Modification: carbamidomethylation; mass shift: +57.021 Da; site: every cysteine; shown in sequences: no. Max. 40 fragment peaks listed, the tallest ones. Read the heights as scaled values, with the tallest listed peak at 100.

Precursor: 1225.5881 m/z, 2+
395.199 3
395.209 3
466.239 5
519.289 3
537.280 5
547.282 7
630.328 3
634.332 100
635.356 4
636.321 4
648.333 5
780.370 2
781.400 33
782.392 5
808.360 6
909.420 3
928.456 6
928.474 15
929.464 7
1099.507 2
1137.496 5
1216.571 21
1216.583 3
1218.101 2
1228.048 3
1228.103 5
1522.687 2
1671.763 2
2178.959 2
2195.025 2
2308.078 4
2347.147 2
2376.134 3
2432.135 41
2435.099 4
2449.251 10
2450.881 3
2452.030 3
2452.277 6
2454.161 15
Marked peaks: 395.199 is y3 +GYR | 466.239 is y4 +A | 537.280 is y5 +A | 634.332 is y6 +P | 781.400 is y7 +F | 928.474 is y8 +F | 2195.025 is y19 | 2308.078 is y20 +L | 547.282 is b5 | 648.333 is b6 +T | 808.360 is b7 +C | 909.420 is b8 +T | 1137.496 is b10 +NN | 1522.687 is b14 | 630.328 is b6-H2O | 519.289 is a5 | 780.370 is a7 | 1216.571 is precursor-H2O²⁺
Putative peptide: AALQYTCTNNGNTLFFPAAGYR
Chance of being right: 0.99
Elemental formula: C109H160N30O33S; Intensity explained: 63%; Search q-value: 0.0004; Measured neutral mass: 2449.162 Da; Termini: one end was not made by the enzyme; Stretches of unproven order: Q4-Y5, G11-L14, G20-R22

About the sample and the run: The sample originates from Chryseobacterium nematophagum. Experimental condition: material: culture supernatant (secreted proteins); genotype: wild type; time: overnight culture; extract: TCA precipitation. Digestion protease: trypsin. The data come from timsTOF HT.